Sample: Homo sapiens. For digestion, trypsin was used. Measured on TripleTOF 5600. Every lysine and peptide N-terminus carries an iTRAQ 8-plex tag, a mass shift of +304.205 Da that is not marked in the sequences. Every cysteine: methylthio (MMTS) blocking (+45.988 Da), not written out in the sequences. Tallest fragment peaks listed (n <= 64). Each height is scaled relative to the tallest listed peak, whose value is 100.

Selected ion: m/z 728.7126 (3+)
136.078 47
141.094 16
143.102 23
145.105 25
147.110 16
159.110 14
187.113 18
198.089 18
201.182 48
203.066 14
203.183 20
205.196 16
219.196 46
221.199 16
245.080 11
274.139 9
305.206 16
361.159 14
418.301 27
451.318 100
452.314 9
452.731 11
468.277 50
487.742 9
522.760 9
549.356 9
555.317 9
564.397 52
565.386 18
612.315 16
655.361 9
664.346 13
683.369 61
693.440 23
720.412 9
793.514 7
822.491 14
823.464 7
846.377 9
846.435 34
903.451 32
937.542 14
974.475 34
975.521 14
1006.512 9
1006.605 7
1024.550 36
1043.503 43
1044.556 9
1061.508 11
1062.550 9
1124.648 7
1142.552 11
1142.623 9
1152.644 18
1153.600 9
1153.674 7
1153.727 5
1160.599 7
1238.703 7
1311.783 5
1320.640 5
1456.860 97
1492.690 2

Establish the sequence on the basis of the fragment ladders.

The precursor, m/z 728.7126 with charge state 3+, has neutral mass 2183.116 Da.

From the C-terminus, the y series, with water plus one proton (19.018) as its origin:
y1 451.318: +432.300 = K(+304.21)
y2 564.397: +113.079 = L/I
y3 693.440: +129.043 = E
y4 822.491: +129.051 = E
y6 1024.550: +202.059 = a gap that fits A + M, or D + S (order open)
Subtract the last y ion from the whole peptide (MH+): 1159.57 = a stretch that the mass alone does not identify

b-ion ladder, read starting at the N-terminus, from a single proton (1.007):
b1 468.277: +467.270 = Y with the terminal +304.21
b2 555.317: +87.040 = S
b? 683.369: +128.052 = a gap that fits Q, or A + G (order open)
b? 846.435: +163.066 = Y
b? 903.451: +57.016 = G
b? 974.475: +71.024 = A
b? 1061.508: +87.033 = S

The complement of y 1024.550 lies 99.07 from b 1061.508: V

Combined: YS[gap 128.052]YGASV[gap 202.059]EELK. These steps give only the mass of each gap. Read L as L or I.

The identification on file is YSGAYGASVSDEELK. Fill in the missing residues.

The gap of 128.052 is GA, calculated 128.059.
The gap of 202.059 is SD, calculated 202.059.
Total: 2183.121 Da calculated, 2183.116 Da from the precursor.

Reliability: 99%
Matched peaks: y(1) (451.318), y(2) (564.397), y(3) (693.440), y(4) (822.491), y(6) (1024.550), b(1) (468.277), b(2) (555.317), b(4) (683.369), b(5) (846.435), b(6) (903.451), b(7) (974.475), b(8) (1061.508), b(9) (1160.599), b(8)-H2O (1043.503), internal SD (203.066), internal SVS (274.139), imm Y (136.078)